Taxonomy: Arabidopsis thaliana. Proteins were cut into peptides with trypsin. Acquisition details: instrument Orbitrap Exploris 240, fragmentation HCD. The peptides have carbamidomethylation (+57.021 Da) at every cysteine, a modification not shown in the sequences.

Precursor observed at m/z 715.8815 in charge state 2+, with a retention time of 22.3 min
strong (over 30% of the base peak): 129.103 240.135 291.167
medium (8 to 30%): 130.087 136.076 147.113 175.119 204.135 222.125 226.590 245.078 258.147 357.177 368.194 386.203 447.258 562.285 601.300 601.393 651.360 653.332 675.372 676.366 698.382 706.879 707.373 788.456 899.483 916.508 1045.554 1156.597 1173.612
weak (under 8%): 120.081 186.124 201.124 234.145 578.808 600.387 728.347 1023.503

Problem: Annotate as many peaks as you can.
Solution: 129.10: y1-H2O | 240.14: b2-H2O | 291.17: y3 | 447.26: y5 | 1045.55: y10 | 788.46: y8 | 562.29: y6 | 675.37: y7 | 707.37: prec-NH3 2+ | 147.11: y1 | 706.88: prec-H2O 2+ | 204.14: y2 | 1173.61: y11 | 916.51: y9 | 386.20: b3 | 1156.60: y11-NH3 | 130.09: y1-NH3 | 258.15: b2 | 368.19: b3-H2O | 651.36: y12 2+ | 899.48: y9-NH3 | 186.12: y2-H2O | 1023.50: b9-H2O

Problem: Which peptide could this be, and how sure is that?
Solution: EKQEQLLDGVSGK
Probability: 99%

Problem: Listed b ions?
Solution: b2 and b3.